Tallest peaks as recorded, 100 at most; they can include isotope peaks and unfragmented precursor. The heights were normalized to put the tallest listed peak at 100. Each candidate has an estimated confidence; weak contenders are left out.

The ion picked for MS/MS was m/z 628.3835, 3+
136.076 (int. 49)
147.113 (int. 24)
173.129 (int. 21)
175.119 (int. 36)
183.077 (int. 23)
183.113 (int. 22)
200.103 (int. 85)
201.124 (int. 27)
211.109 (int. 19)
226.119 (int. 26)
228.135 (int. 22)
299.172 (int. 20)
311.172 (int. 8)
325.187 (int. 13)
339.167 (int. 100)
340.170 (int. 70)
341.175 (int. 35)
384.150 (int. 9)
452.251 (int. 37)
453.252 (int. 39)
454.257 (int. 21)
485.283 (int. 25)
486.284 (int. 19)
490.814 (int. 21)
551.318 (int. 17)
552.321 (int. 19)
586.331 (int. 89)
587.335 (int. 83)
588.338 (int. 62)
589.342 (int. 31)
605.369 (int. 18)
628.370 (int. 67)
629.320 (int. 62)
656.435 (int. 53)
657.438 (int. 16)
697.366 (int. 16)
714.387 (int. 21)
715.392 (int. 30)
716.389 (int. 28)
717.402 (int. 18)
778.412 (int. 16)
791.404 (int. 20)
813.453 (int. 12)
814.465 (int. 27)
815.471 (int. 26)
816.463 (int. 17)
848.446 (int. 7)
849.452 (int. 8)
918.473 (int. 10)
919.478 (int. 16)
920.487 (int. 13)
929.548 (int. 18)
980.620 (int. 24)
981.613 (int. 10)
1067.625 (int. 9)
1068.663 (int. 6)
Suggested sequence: AQVPPPLLSPQVPVSLLK - 90%
Modified residues: none
Formula: C89H151N21O23
Bonds covered: 5 of 17
Organism: Mus musculus
Neutral mass: 1882.129 Da
Ion assignments: 147.113 y1 | 183.077 b2-17 | 200.103 b2 | 299.172 b3 | 325.187 internal QVP | 490.814 y9^2 | 605.369 internal PPPLLS | 656.435 y6 | 657.438 y6 M+1 | 980.620 y9

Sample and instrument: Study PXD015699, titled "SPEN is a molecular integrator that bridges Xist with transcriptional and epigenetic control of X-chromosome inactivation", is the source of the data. This one is from Mus musculus. Experimental condition: material: nuclear extract; extract: GFP-trap immunoprecipitate. Digest: trypsin. The instrument was Q Exactive HF-X, and the fragmentation method was HCD.